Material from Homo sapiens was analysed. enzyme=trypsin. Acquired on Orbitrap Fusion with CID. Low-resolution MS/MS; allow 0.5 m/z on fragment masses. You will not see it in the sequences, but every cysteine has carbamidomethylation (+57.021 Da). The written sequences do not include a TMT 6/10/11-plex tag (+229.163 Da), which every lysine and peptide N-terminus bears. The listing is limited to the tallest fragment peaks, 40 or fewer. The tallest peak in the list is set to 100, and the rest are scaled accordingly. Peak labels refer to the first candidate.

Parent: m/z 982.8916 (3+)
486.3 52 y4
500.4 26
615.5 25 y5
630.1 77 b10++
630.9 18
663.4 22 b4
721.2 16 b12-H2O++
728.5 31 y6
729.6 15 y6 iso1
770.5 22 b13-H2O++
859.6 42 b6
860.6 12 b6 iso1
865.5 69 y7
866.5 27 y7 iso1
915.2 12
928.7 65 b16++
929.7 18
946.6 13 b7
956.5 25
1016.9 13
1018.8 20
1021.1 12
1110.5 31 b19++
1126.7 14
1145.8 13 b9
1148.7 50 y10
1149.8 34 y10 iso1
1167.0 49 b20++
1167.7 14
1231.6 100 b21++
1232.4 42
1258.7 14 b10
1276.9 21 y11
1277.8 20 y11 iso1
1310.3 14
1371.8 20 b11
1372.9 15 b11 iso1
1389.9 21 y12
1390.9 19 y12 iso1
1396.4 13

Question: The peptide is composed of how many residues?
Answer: Number of residues: 25.

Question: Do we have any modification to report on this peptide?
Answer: None to report.

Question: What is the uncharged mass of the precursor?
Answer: The m/z less the proton mass (1.00728), all multiplied by 3, is 2945.653 Da.

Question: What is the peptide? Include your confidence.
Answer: VSCSPVSAQLLSVLQGLLHLEPTLR
Certainty: high, 99%

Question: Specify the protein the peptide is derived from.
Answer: Inverted formin-2 (INF2, Q27J81), residues 282 to 306.

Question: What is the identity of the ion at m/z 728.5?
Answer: At m/z 728.5: y6, corresponding to the last 6 residues (LEPTLR), charge 1+.